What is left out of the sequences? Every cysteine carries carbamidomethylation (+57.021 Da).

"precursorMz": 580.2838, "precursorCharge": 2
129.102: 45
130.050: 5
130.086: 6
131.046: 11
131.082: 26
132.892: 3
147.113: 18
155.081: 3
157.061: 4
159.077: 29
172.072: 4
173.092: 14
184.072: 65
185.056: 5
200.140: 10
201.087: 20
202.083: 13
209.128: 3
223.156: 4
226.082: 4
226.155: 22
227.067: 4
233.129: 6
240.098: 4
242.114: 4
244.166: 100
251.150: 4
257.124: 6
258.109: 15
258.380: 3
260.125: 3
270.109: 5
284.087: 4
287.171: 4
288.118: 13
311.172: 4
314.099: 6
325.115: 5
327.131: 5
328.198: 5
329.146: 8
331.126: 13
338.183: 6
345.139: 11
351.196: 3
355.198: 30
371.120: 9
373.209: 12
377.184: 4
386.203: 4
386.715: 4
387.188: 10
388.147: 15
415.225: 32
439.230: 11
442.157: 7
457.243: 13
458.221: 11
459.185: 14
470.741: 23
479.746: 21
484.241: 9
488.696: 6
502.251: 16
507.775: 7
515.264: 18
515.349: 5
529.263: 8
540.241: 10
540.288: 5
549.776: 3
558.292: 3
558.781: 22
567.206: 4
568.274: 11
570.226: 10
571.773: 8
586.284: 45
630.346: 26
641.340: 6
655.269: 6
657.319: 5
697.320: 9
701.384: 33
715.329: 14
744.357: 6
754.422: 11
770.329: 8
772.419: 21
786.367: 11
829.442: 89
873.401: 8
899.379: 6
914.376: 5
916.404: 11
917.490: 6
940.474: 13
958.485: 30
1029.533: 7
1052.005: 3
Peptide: [Carbamyl]-SAEGAAKEEPK (0.99)
Mods: carbamylation on the N-terminus
Error: +1.2 ppm
Bond coverage: 10 of 10
Protein: Non-histone chromosomal protein HMG-14 (HMGN1, P05114)
Species: Homo sapiens
Explained peaks: y1-H2O = 129.10; y1-NH3 = 130.09; b1 = 131.05; y1 = 147.11; int(AE-CO) = 173.09; b2-H2O = 184.07; int(AK) = 200.14; int(AE) = 201.09; b2 = 202.08; y2-H2O = 226.16; int(AEG-H2O) = 240.10; y2 = 244.17; int(AEG) = 258.11; int(GAAK) = 328.20; int(AEGA) = 329.15; b3 = 331.13; y6²⁺ = 351.20; y3-H2O = 355.20; y3 = 373.21; y7²⁺ = 386.72; int(KEE) = 387.19; b4 = 388.15; y8²⁺ = 415.23; b5 = 459.19; y9-H2O²⁺ = 470.74; y9²⁺ = 479.75; y4-H2O = 484.24; y4 = 502.25; y10²⁺ = 515.26; p-NH3²⁺ = 571.77; y5 = 630.35; y6 = 701.38; b8-NH3 = 770.33; y7 = 772.42; y8 = 829.44; b9-NH3 = 899.38; b9 = 916.40; y9-H2O = 940.47; y9 = 958.49

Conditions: The material is from Homo sapiens. Sample conditions: clinical group: histologically normal; time: adult; material: monocytes; extract: basic reversed-phase peptide fractionation; method: basic reversed-phase fractionation, LTQ Orbitrap Elite; fraction: 23. Fragmentation mode: HCD.